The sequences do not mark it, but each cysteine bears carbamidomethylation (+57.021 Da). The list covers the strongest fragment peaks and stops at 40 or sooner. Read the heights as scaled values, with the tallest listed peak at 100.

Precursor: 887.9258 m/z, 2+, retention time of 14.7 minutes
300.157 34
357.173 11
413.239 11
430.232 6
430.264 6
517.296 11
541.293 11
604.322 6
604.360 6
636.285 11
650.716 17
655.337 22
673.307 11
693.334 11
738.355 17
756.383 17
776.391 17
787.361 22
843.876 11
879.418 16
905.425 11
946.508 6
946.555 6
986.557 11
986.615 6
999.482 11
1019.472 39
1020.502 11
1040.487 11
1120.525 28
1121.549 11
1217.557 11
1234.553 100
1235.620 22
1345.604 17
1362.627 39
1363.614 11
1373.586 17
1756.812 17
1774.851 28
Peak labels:
  517.296 y5
  604.322 y6
  776.391 y8
  905.425 y9
  1019.472 y10
  1120.525 y11
  1234.553 y12
  1362.627 y13
  738.355 y14²⁺
  300.157 b3
  413.239 b4
  541.293 b5
  655.337 b6
  756.383 b7
  999.482 b9
  1373.586 b13
  1345.604 y13-NH3
  673.307 y13-NH3²⁺
  787.361 y15-NH3²⁺
  879.418 parent-NH3²⁺
  1774.851 parent
Peptide: AIDLQNTNEGDSDAIAK
Confidence in the match: 99%
PTMs: none | Monoisotopic mass: 1773.8381 Da | Backbone bonds with an ion: 10 of 16 | Observed mass: 1773.837 Da

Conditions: Sample conditions: organism: Schwanniomyces etchellsii; strain: CECT 11406; material: yeast cells. Protease: trypsin. Which instrument? TripleTOF 6600+.